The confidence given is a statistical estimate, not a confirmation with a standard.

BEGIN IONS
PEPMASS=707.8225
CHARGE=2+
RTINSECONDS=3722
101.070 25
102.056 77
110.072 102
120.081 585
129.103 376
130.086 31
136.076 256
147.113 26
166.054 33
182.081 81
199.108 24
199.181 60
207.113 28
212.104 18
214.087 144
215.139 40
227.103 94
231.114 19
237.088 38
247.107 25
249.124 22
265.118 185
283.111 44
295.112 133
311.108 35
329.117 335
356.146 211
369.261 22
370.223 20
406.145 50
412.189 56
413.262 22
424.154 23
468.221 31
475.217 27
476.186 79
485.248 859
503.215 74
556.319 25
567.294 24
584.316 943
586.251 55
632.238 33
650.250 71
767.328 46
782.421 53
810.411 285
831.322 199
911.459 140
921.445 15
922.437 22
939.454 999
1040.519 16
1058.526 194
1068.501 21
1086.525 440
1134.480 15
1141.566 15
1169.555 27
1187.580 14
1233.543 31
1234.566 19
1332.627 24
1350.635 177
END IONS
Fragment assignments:
ion	m/z
y1	182.081
y2	329.117
y3	476.186
y6	831.322
b3	370.223
b4	485.248
b5	584.316
b7	810.411
b8	939.454
b9	1086.525
y2-CH4SO	265.118
y2-H2O	311.108
y3-CH4SO	412.189
y6-CH4SO	767.328
b4-NH3	468.221
b5-NH3	567.294
b8-H2O	921.445
b10-CH4SO	1169.555
a5	556.319
a7	782.421
a8	911.459
a9	1058.526
int PE-CO	199.108
int PE	227.103
int FM[Oxidation]	295.112
int PEE	356.146
int EFM[Oxidation]-H2O	406.145
int EFM[Oxidation]	424.154
int PEEF	503.215
int PEEFM[Oxidation]	650.250
Imm-E	102.056
Imm-F	120.081
Imm-Y	136.076
Candidates, best first:
1. RVNDVPEEFM[Oxidation]Y 99%
Chemical formula: C62H91N15O21S
Monoisotopic mass: 1413.6235 Da
Matched intensity: 81%
Protein match: Protein transport protein Sec24B (SEC24B, O95487)
Location: 631-641
Precursor neutral mass: 1413.630 Da
Order taken from the database: R1-N3, P6-E7

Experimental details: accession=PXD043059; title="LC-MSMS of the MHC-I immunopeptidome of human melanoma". The sample comes from Homo sapiens. Sample conditions: extract: MHC class I immunoprecipitated peptides. Prep note: protease digestion skipped. Instrument for these spectra: orbitrap.